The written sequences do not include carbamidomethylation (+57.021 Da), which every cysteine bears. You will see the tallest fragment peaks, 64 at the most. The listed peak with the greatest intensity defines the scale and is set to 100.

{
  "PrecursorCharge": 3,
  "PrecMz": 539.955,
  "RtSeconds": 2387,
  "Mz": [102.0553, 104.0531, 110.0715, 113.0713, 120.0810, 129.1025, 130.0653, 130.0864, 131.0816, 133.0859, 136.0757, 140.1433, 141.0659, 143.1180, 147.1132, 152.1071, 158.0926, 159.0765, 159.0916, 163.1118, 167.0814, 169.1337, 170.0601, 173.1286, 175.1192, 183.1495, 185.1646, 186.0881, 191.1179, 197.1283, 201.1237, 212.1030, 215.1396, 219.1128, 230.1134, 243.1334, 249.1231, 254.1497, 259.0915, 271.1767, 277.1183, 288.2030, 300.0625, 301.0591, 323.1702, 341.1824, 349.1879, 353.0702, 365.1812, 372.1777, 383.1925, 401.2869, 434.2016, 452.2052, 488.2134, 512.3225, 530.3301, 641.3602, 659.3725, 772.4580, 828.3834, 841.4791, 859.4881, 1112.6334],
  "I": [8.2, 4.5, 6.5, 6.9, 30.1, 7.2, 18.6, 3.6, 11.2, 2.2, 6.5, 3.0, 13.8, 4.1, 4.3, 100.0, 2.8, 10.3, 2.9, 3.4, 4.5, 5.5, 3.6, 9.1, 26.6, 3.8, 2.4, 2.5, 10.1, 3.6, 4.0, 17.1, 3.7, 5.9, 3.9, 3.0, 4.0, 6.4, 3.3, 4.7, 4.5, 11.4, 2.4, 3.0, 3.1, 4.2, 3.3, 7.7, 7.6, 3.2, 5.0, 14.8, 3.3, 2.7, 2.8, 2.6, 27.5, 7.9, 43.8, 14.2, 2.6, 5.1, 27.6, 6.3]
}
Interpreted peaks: {"175.1192": "y1", "288.2030": "y2", "401.2869": "y3", "530.3301": "y4", "659.3725": "y5", "772.4580": "y6", "859.4881": "y7", "1112.6334": "y9", "159.0765": "b2", "230.1134": "b3", "158.0926": "y1-NH3", "271.1767": "y2-NH3", "512.3225": "y4-H2O", "641.3602": "y5-H2O", "841.4791": "y7-H2O", "141.0659": "b2-H2O", "212.1030": "b3-H2O", "488.2134": "b5-H2O", "828.3834": "b8-H2O", "131.0816": "a2", "173.1286": "SL-CO internal", "191.1179": "AF-CO internal", "201.1237": "SL internal", "215.1396": "LE-CO internal", "219.1128": "AF internal", "243.1334": "LE internal", "249.1231": "FE-CO internal", "254.1497": "GK[Crotonyl] internal", "259.0915": "EE internal", "277.1183": "FE internal", "323.1702": "GK[Crotonyl]S-H2O internal", "341.1824": "GK[Crotonyl]S internal", "365.1812": "EGK[Crotonyl]-H2O internal", "372.1777": "LEE internal", "383.1925": "EGK[Crotonyl] internal", "102.0553": "imm(E)", "120.0810": "imm(F)"}
Best hit: GTAFEGK[Crotonyl]SLEEIIR
ID confidence: very strong
PTMs: crotonylation on K7 | Formula: C72H116N18O24 | Calculated monoisotopic mass: 1616.8410 Da | Explained intensity: 63% | Protein: Superoxide dismutase [Fe] (sodB, P0AGD5) | Location: 45-58 | Taxon: Escherichia coli | Residues whose order the peaks leave open: G1-T2, F4-E5, G6-K7

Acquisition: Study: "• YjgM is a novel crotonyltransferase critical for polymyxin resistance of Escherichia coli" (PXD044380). Organism(s): Escherichia coli. Whole-cell protein digested with trypsin; crotonyl-lysine peptides enriched with anti-crotonyl resin; nanoLC on a 15 cm C18 column with a 40 min gradient; NSI Q Exactive Plus MS/MS. Experimental condition: material: whole-cell protein; genotype: wild type; extract: crotonyl-lysine peptide enrichment. Proteolysis: trypsin. MS2 fragmentation method: HCD.